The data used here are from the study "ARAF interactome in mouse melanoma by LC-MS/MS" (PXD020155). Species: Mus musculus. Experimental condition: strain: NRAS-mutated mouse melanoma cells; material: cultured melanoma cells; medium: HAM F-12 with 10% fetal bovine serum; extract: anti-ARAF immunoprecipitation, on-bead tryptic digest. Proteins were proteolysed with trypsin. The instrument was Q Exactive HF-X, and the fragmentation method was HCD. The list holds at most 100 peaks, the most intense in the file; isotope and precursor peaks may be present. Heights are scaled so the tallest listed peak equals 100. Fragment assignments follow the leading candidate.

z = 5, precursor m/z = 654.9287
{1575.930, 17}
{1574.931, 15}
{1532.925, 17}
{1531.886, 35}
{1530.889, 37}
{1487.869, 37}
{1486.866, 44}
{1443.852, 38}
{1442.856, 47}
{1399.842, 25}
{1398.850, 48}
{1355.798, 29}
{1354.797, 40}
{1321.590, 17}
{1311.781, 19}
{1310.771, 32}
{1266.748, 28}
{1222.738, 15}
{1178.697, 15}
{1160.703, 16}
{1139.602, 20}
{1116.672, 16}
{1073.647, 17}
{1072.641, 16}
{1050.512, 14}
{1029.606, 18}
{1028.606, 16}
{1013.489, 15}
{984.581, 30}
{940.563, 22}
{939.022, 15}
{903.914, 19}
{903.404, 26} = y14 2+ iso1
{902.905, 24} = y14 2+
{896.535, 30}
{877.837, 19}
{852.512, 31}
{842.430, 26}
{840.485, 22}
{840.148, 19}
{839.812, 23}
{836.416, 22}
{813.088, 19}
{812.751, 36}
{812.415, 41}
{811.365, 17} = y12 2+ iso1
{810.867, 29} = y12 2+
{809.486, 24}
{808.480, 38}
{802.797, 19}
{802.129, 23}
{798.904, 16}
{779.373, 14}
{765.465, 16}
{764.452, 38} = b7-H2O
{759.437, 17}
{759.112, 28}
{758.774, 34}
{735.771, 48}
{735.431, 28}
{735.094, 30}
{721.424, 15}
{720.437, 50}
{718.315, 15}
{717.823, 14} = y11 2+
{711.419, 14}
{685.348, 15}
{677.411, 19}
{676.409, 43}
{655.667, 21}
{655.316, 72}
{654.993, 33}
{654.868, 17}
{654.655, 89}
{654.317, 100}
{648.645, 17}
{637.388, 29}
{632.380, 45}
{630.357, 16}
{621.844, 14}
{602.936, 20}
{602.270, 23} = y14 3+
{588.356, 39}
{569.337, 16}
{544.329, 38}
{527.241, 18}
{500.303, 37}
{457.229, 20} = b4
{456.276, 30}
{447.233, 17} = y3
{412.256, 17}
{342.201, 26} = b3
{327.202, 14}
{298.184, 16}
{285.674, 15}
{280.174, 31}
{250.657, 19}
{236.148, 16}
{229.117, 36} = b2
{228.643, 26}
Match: DLLDLLVEAKQEVPSWLENM(ox)AFEHHYK
ID confidence: 90%
Elemental formula: C149H224N36O45S | Theoretical neutral mass: 3269.6067 Da | Explained intensity: 10% | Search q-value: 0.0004 | Measured neutral mass: 3269.607 Da | Residues whose order the peaks leave open: D1-L2, L5-V13, P14-S15, L17-H24, H25-K27